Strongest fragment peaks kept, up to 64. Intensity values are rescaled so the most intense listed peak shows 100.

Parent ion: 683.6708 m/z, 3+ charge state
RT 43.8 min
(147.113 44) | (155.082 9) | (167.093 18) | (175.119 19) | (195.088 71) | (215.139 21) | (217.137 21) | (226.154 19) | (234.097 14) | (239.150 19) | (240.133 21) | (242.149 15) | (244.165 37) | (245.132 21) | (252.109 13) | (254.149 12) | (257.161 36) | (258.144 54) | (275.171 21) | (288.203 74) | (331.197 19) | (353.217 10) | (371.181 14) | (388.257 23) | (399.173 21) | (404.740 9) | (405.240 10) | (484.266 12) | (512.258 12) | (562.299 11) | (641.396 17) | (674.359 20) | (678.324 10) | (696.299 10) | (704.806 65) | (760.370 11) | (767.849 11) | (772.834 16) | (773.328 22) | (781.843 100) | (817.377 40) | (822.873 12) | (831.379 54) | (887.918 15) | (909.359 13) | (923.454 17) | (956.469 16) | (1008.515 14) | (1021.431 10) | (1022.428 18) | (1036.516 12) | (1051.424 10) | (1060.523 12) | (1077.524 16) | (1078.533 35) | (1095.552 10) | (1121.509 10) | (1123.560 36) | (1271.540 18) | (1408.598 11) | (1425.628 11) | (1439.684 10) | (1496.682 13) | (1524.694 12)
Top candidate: HGGFLTC[+57.0215]SDRYNPGVLQK
Certainty: 99%
Mods: carbamidomethylation on C7; Elemental formula: C89H137N27O27S; Calculated monoisotopic mass: 2047.9898 Da; Precursor mass error: +0.4 ppm; Explained intensity: 57%; Cleavages seen: 11 of 17; Organism: Dreissena polymorpha; Neutral mass: 2047.991 Da; Order not fixed by the main ion series: T6-C7, S8-N12, P13-G14
Fragment assignments: 147.113 is y1 | 155.082 is PG internal | 167.093 is a2 | 195.088 is b2 | 215.139 is LT internal | 234.097 is b3-H2O | 242.149 is LQ internal | 244.165 is y4++ | 252.109 is b3 | 254.149 is PGV internal | 257.161 is y2-H2O | 258.144 is y2-NH3 | 275.171 is y2 | 371.181 is a4 | 388.257 is y3 | 399.173 is b4 | 484.266 is a5 | 512.258 is b5 | 641.396 is y6 | 696.299 is b12-NH3++ | 704.806 is b12++ | 760.370 is y13-H2O++ | 772.834 is b14-H2O++ | 773.328 is b7 | 781.843 is b14++ | 822.873 is b15-NH3++ | 831.379 is b15++ | 887.918 is b16++ | 956.469 is y17++ | 1408.598 is b12

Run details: Taxon: Dreissena polymorpha. Protein cleavage by trypsin. Mass spectrometer: Q Exactive.